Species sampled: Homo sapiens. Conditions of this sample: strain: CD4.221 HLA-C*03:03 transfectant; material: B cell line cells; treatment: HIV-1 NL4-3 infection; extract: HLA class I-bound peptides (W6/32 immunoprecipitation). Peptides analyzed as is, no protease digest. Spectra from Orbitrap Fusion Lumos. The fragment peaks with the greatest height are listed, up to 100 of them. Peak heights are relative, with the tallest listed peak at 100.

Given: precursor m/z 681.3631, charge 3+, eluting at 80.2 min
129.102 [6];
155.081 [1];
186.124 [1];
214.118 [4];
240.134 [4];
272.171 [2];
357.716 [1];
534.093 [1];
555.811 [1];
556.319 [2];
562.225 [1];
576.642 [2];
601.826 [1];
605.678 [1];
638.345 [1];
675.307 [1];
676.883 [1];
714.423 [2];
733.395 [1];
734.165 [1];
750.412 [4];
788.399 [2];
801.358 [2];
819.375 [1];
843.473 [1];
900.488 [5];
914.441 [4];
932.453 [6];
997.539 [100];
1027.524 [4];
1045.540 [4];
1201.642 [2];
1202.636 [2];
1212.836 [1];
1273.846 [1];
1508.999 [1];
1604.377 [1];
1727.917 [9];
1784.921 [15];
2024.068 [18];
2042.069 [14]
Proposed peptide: EKGPMFELLPGESNKIPR (0.99)
Formula: C91H148N24O27S; Monoisotopic mass: 2041.0666 Da; Intensity explained: 79%; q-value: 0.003; Taxon: Homo sapiens; Order taken from the database: P4-M5, S13-I16, P17-R18
Peaks accounted for: 272.171 y2 | 714.423 y6 | 357.716 y6^2 | 843.473 y7 | 900.488 y8 | 997.539 y9 | 555.811 y10^2 | 676.883 y12^2 | 750.412 y13^2 | 1727.917 y15 | 576.642 y15^3 | 1784.921 y16 | 638.345 y17^3 | 819.375 b7 | 932.453 b8 | 1045.540 b9 | 240.134 b2-H2O | 801.358 b7-H2O | 914.441 b8-H2O | 1027.524 b9-H2O | 2042.069 parent | 155.081 internal GP | 186.124 internal KG